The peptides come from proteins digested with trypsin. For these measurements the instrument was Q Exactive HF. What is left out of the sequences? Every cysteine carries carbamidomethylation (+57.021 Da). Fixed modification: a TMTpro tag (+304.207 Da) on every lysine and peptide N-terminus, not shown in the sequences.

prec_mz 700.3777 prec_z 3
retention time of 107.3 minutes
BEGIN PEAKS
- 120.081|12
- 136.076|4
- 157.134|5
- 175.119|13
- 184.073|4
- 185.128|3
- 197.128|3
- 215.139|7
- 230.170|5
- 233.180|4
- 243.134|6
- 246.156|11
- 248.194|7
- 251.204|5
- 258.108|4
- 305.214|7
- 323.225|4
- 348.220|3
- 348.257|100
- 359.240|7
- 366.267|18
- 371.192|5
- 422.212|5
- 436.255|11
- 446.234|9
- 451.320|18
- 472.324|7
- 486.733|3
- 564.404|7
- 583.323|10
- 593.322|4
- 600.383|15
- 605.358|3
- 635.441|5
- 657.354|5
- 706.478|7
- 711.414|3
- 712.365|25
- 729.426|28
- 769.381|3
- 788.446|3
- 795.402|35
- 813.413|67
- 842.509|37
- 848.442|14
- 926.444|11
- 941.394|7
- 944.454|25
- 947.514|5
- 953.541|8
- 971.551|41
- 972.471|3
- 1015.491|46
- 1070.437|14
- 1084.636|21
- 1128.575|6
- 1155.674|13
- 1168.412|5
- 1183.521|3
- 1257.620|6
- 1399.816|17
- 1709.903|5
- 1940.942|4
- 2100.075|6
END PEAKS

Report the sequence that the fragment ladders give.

The precursor at m/z 700.3777 with charge 3+ has a neutral mass of 2098.111 Da.

y ions, from the C-terminus, starting at water plus a proton (19.018):
y1 175.119: +156.101 = R
y2 246.156: +71.037 = A
y3 359.240: +113.084 = L/I
y4 472.324: +113.084 = L/I
y5 600.383: +128.059 = Q
y6 729.426: +129.043 = E
y7 842.509: +113.083 = L/I
y8 971.551: +129.042 = E
y9 1084.636: +113.085 = L/I
y10 1155.674: +71.038 = A
MH+ minus the last y ion: 943.44 = a gap of unknown composition

b ladder, read from the N-terminal end, beginning with a proton (1.007):
b1 436.255: +435.248 = M with the terminal +304.21
b2 583.323: +147.068 = F
b3 712.365: +129.042 = E
b4 813.413: +101.048 = T
b5 944.454: +131.041 = M
b6 1015.491: +71.037 = A
b7 1128.575: +113.084 = L/I
b8 1257.620: +129.045 = E

The matching sequence is MFETMAIEIEQLLAR, which has a calculated mass of 2098.113 Da. Caveat: nothing in these steps tells L from I.

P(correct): 99%
Assigned peaks: 120.081: imm. F; 157.134: int AI-CO; 175.119: y1; 185.128: int AI; 215.139: int IE-CO; 243.134: int IE; 246.156: y2; 258.108: int EQ; 305.214: intact tag; 359.240: y3; 371.192: int IEQ; 436.255: b1; 472.324: y4; 583.323: b2; 600.383: y5; 711.414: y6-H2O; 712.365: b3; 729.426: y6; 795.402: b4-H2O; 813.413: b4; 842.509: y7; 926.444: b5-H2O; 944.454: b5; 953.541: y8-H2O; 971.551: y8; 1015.491: b6; 1084.636: y9; 1128.575: b7; 1155.674: y10; 1257.620: b8